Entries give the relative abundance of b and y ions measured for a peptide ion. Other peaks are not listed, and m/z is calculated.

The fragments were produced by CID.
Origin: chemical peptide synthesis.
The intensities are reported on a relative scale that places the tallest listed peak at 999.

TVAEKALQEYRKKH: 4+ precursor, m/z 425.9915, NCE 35
- {138.094, 1} y3(3+)
- {156.077, 14} y1
- {201.123, 43} b2
- {244.482, 1} y5(3+)
- {265.153, 1} b5(2+)
- {272.160, 1} b3
- {284.172, 1} y2
- {300.671, 1} b6(2+)
- {330.182, 1} y7(3+)
- {357.213, 1} b7(2+)
- {366.219, 15} y5(2+)
- {367.877, 2} y8(3+)
- {391.556, 3} y9(3+)
- {412.267, 1} y3
- {430.566, 1} b11(3+)
- {430.741, 1} y6(2+)
- {434.254, 5} y10(3+)
- {477.269, 10} y11(3+)
- {485.764, 4} b9(2+)
- {494.770, 1} y7(2+)
- {500.948, 999} y12(3+)
- {515.963, 34} b13(3+)
- {529.298, 1} b5
- {533.970, 39} y13(3+)
- {551.312, 3} y8(2+)
- {567.295, 1} b10(2+)
- {568.368, 1} y4
- {586.830, 6} y9(2+)
- {600.335, 1} b6
- {650.878, 7} y10(2+)
- {709.394, 1} b12(2+)
- {713.419, 1} b7
- {715.399, 1} y11(2+)
- {841.478, 1} b8
- {860.474, 1} y6
- {970.520, 1} b9
- {1172.653, 1} y9

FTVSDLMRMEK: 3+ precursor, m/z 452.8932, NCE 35
- {147.113, 6} y1
- {204.102, 1} y3(2+)
- {249.123, 162} b2
- {276.155, 2} y2
- {282.152, 1} y4(2+)
- {348.192, 6} b3
- {404.214, 115} y6(2+)
- {407.196, 21} y3
- {435.224, 23} b4
- {461.728, 25} y7(2+)
- {475.742, 5} b8(2+)
- {505.244, 199} y8(2+)
- {541.262, 8} b9(2+)
- {550.251, 11} b5
- {554.778, 999} y9(2+)
- {563.297, 5} y4
- {605.302, 251} y10(2+)
- {605.783, 204} b10(2+)
- {663.335, 1} b6
- {694.337, 3} y5
- {794.375, 1} b7
- {807.422, 5} y6
- {922.448, 1} y7
- {950.476, 1} b8
- {1009.481, 2} y8
- {1081.517, 1} b9

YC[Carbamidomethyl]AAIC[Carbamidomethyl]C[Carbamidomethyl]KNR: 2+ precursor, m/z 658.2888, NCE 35
- {289.162, 79} y2
- {324.101, 231} b2
- {369.163, 46} y5(2+)
- {395.138, 282} b3
- {417.257, 72} y3
- {425.705, 38} y6(2+)
- {461.223, 61} y7(2+)
- {466.175, 260} b4
- {496.742, 281} y8(2+)
- {514.212, 35} b8(2+)
- {571.233, 62} b9(2+)
- {576.757, 407} y9(2+)
- {577.287, 422} y4
- {579.260, 138} b5
- {737.318, 999} y5
- {739.290, 53} b6
- {850.402, 520} y6
- {899.321, 23} b7
- {921.439, 484} y7
- {992.476, 813} y8
- {1027.416, 38} b8
- {1141.459, 77} b9
- {1152.507, 42} y9